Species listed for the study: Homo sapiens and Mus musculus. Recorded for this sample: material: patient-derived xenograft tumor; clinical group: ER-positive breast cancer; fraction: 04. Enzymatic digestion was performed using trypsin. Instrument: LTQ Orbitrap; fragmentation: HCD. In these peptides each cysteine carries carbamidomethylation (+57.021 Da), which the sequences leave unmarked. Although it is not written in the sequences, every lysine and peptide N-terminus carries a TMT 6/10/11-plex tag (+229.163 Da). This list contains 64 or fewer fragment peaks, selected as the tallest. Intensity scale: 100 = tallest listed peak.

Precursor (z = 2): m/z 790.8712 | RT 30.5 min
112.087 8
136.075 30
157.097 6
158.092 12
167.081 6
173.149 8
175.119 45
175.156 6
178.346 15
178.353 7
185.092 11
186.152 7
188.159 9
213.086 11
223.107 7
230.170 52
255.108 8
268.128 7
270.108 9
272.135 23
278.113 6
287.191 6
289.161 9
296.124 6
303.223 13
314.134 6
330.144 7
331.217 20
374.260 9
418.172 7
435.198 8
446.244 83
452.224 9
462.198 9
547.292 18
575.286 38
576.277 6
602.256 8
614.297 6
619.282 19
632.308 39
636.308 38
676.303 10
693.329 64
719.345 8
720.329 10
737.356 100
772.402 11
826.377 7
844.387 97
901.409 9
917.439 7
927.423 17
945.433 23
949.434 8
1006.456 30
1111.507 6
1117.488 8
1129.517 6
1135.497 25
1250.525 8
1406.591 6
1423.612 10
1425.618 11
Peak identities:
* 112.087 = R-NH3 immonium
* 136.075 = Y immonium
* 157.097 = int PS-CO
* 158.092 = y1-NH3
* 167.081 = int PS-H2O
* 175.119 = y1
* 185.092 = int PS
* 213.086 = int PD
* 230.170 = intact tag
* 270.108 = int GPD
* 272.135 = y2-NH3
* 278.113 = int YN
* 289.161 = y2
* 296.124 = int PDT-H2O
* 303.223 = a1
* 314.134 = int PDT
* 331.217 = b1
* 435.198 = y3-NH3
* 446.244 = b2
* 452.224 = y3
* 462.198 = int PSYN
* 547.292 = a3
* 575.286 = b3
* 614.297 = b4-H2O
* 619.282 = y5-NH3
* 632.308 = b4
* 636.308 = y5
* 719.345 = y6-H2O
* 720.329 = y6-NH3
* 737.356 = y6
* 826.377 = b6-H2O
* 844.387 = b6
* 917.439 = a7
* 927.423 = b7-H2O
* 945.433 = b7
* 949.434 = y8
* 1006.456 = y9
* 1111.507 = b9-H2O
* 1117.488 = y10-H2O
* 1129.517 = b9
* 1135.497 = y10
* 1250.525 = y11
Suggested sequence: TDEGPDTPSYNR
Probability: 99%
Modifications: only the fixed ones; Elemental formula: C63[13C]4H102N17[15N]O26; Mass error: -2.4 ppm; Intensity explained: 79%; Backbone bonds with an ion: 9 of 11; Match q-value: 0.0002; Residues the ladder does not order: P5-D6, P8-S9